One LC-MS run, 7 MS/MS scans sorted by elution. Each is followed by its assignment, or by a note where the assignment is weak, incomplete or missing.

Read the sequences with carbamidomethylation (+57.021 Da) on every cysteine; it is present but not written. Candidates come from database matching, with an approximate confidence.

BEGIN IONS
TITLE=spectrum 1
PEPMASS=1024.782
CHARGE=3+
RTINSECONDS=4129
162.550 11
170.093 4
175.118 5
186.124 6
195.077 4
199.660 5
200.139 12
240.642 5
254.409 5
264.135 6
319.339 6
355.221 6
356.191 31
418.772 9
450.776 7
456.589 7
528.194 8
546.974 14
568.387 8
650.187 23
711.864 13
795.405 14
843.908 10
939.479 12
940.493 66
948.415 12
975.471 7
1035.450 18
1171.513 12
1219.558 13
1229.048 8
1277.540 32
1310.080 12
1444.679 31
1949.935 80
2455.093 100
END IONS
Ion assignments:
mz,ion
175.118,y1
200.139,a2
356.191,b3
948.415,y10
1035.450,y11
1171.513,y22++
1277.540,y24++
1310.080,y25-H3PO4++
1444.679,y15
ID: NLQYPDDS[Phospho]DDEKKPAQISGPGGFEGGDR (90%)
Formula: C126H191N36O52P; Calculated monoisotopic mass: 3071.3146 Da; Matched intensity: 27%; Precursor neutral mass: 3071.324 Da

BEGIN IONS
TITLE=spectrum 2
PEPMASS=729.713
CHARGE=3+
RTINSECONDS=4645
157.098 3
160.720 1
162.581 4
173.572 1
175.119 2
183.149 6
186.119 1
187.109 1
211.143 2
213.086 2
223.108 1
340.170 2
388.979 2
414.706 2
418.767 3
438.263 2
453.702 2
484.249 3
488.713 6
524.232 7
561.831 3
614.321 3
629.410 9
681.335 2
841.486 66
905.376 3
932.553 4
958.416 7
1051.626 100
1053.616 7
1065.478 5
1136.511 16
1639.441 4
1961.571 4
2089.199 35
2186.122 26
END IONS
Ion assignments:
mz,ion
175.119,y1
183.149,int. PL-CO
211.143,int. PL
213.086,int. PD
340.170,b3-H3PO4
484.249,b10-H3PO4++
488.713,b9-H2O++
524.232,b10-H2O++
561.831,y10++
629.410,y5
841.486,y7
1051.626,y9
1065.478,b10
1136.511,b11
ID: NRS[Phospho]PTSLSAAAPLPDLKNVR (70%); or NRSPTS[Phospho]LSAAAPLPDLKNVR (10%); or NRSPTSLS[Phospho]AAAPLPDLKNVR (5%)
The peaks do not settle the modification site.
Precursor neutral mass: 2186.117 Da

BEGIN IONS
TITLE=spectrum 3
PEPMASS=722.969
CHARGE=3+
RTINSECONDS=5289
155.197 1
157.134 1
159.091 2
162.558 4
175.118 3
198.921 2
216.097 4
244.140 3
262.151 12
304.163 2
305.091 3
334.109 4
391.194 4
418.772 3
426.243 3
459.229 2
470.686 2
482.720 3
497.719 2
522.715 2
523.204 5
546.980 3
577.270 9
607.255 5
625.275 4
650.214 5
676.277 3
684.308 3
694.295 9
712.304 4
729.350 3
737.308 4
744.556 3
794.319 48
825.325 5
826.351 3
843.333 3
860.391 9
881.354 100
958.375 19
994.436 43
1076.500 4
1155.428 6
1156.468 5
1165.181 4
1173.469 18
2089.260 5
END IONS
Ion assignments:
mz,ion
159.091,immonium W
175.118,y1
216.097,int. SQ
244.140,b2
262.151,y2
305.091,int. SGC
334.109,int. SMD
391.194,y3
426.243,b4-H3PO4
470.686,b8-H2O++
497.719,y8++
523.204,b9++
577.270,y4
607.255,b5-H2O
625.275,b5
684.308,a6
694.295,b6-H2O
712.304,b6
737.308,y5
794.319,y6
825.325,b7-H2O
843.333,b7
860.391,b8-H3PO4
881.354,y7
958.375,b8
994.436,y8
1155.428,b10-H2O
1173.469,b10
ID: RSS[Phospho]LTSMDSQLSGCWESR (75%); or RS[Phospho]SLTSMDSQLSGCWESR (20%)
The peaks do not settle the modification site.
Precursor neutral mass: 2165.885 Da

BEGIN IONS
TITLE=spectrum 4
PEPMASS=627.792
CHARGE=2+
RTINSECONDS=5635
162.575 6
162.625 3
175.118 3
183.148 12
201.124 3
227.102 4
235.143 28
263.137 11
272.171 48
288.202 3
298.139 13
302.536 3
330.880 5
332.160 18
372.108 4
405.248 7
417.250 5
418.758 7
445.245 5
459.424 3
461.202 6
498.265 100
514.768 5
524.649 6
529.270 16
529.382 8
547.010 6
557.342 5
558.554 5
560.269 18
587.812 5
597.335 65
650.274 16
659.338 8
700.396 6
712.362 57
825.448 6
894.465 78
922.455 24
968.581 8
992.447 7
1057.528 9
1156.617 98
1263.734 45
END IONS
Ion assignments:
mz,ion
175.118,y1
235.143,a2
263.137,b2
272.171,y2
332.160,b3-H3PO4
825.448,y6
894.465,y7-H3PO4
992.447,y7
ID: YVS[Phospho]YRHPPR (95%)
Formula: C54H80N17O16P; Calculated monoisotopic mass: 1253.5707 Da; Matched intensity: 25%; Precursor neutral mass: 1253.569 Da

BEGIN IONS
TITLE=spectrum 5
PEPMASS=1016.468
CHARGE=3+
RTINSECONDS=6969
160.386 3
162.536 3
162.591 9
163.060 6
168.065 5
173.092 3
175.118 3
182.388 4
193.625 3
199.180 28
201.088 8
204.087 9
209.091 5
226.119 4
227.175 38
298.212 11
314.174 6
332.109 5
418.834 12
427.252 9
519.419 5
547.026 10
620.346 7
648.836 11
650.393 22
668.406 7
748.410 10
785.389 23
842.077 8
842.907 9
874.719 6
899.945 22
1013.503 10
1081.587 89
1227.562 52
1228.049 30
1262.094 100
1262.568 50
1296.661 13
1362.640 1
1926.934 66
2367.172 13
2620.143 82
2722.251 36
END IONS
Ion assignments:
mz,ion
173.092,int. AE-CO
175.118,y1
199.180,a2
201.088,int. AE
226.119,int. QP
227.175,b2
298.212,b3
332.109,int. EDS
427.252,b4
620.346,y5
648.836,y11++
748.410,y6
785.389,y14++
842.907,y15++
1013.503,y18++
1081.587,y9
1262.094,y23-H3PO4++
1262.568,y22++
1296.661,y11
1926.934,y17
ID: IIAEPS[Phospho]EDSVELDSADSQPHVQLFANR (75%); or IIAEPSEDS[Phospho]VELDSADSQPHVQLFANR (20%)
The peaks do not settle the modification site.
Precursor neutral mass: 3046.382 Da

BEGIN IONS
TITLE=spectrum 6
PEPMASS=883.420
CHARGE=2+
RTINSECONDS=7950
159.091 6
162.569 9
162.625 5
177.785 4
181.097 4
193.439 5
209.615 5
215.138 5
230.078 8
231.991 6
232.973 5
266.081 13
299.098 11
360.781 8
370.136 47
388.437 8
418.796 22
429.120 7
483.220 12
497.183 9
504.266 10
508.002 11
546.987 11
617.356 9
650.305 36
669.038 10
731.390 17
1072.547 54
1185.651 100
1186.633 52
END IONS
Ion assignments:
mz,ion
230.078,b2
299.098,b3-H3PO4
370.136,b4-H3PO4
483.220,b5-H3PO4
504.266,y4
617.356,y5
731.390,y6
1072.547,y9
1185.651,y10
ID: DNS[Phospho]AILNQVNIEDLK (99%)
Formula: C71H121N20O30P; Calculated monoisotopic mass: 1764.8295 Da; Matched intensity: 53%; Precursor neutral mass: 1764.825 Da

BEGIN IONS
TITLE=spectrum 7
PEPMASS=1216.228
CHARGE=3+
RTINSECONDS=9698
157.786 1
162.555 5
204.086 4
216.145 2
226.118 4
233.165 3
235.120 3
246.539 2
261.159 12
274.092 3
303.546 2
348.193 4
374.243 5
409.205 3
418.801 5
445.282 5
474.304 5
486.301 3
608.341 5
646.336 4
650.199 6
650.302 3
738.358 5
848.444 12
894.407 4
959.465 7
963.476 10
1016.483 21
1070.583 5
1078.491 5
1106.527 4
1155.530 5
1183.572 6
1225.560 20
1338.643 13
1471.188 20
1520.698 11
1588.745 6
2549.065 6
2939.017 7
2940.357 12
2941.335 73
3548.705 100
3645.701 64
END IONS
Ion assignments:
mz,ion
233.165,a2
235.120,int. PH
261.159,b2
348.193,int. LAY
374.243,b3
445.282,b4
474.304,y4
608.341,b5
738.358,y13++
848.444,y8
963.476,y9
1078.491,y10
1183.572,precursor-H3PO4+++
1225.560,y11
1338.643,y12
1471.188,y27-H3PO4++
1520.698,b27-H2O++
2941.335,y27-H3PO4
ID: LFLAYPHDSGALS[Phospho]QSFDELHLFDDTSADLVSR (35%); or LFLAYPHDSGALSQS[Phospho]FDELHLFDDTSADLVSR (30%); or LFLAYPHDS[Phospho]GALSQSFDELHLFDDTSADLVSR (25%)
The peaks do not settle the modification site.
Precursor neutral mass: 3645.662 Da

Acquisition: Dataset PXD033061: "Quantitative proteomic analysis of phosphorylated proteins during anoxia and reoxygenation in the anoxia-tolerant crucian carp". Organism of origin: Carassius carassius. Proteins were subjected to digestion with trypsin. Which instrument? Q Exactive.